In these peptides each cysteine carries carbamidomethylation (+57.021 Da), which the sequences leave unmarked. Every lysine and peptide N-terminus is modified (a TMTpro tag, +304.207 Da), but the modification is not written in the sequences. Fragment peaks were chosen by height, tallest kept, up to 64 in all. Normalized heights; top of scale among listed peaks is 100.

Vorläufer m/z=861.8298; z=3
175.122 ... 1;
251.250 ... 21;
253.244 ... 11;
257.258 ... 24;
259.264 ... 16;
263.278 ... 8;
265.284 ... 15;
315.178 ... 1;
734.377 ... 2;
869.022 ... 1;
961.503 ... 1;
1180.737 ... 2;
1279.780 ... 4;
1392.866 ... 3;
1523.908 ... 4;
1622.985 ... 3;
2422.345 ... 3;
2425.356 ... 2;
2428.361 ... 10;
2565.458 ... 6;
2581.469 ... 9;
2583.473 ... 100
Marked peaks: 175.122 (y1); 734.377 (y8); 869.022 (b10²⁺); 961.503 (y10); 1180.737 (b5); 1279.780 (b6); 1392.866 (b7); 1523.908 (b8); 1622.985 (b9); 2583.473 (p)
Putative IDs:
1) LSKNEVLMVNIGSLSTGGR (0.90)
Modified residues: only the fixed ones
Elemental formula: C99[13C]14H197N27[15N]4O34S
Theoretical neutral mass: 2582.4711 Da
Error: -1.4 ppm
Backbone bonds with an ion: 8 of 18

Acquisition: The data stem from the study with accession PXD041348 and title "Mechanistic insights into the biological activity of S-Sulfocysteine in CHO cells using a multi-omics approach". Sampled organism(s): Cricetulus griseus. Recorded for this sample: run type: fraction series; strain: CHO-K1 GS; material: cells; extract: tryptic peptides, high pH reversed-phase fraction; fraction: fraction 4. Enzyme: trypsin. The instrument was timsTOF Pro.